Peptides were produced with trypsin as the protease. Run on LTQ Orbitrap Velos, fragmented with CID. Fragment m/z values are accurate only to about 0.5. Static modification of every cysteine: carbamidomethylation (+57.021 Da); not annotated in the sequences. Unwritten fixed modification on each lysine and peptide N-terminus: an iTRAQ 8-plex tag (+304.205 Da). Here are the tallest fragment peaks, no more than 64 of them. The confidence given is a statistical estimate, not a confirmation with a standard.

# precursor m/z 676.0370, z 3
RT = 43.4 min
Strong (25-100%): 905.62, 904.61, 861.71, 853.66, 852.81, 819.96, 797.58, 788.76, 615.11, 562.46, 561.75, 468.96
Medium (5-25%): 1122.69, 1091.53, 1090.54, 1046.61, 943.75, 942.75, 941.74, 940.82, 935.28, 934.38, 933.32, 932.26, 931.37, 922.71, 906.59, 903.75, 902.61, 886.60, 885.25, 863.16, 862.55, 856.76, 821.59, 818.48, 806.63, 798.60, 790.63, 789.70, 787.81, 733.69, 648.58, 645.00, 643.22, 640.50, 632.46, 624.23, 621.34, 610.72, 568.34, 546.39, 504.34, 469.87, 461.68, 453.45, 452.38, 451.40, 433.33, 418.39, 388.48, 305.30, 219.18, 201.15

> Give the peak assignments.
y1 +K (451.40) | y5(2+) (468.96) | y7 +GE (1122.69) | y7(2+) (561.75) | y10(2+) +DLD (733.69) | y11(2+) +Q (797.58) | b1 +Q (433.33) | b5 (904.61) | b7 +GE (1090.54) | y4-NH3 (806.63) | b5-H2O (886.60) | a3 (648.58) | b11(2+) or y11-H2O(2+) (788.76) | b5 M+1 (905.62) | b7 M+1 (1091.53)

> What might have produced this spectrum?
QQDLDGELRSEK (95%)

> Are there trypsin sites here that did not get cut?
1 missed: after R9.

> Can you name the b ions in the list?
b1, b5 and b7.

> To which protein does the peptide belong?
Cell division cycle 5-like protein (Cdc5l, O08837, Rattus norvegicus), residues 244 to 255.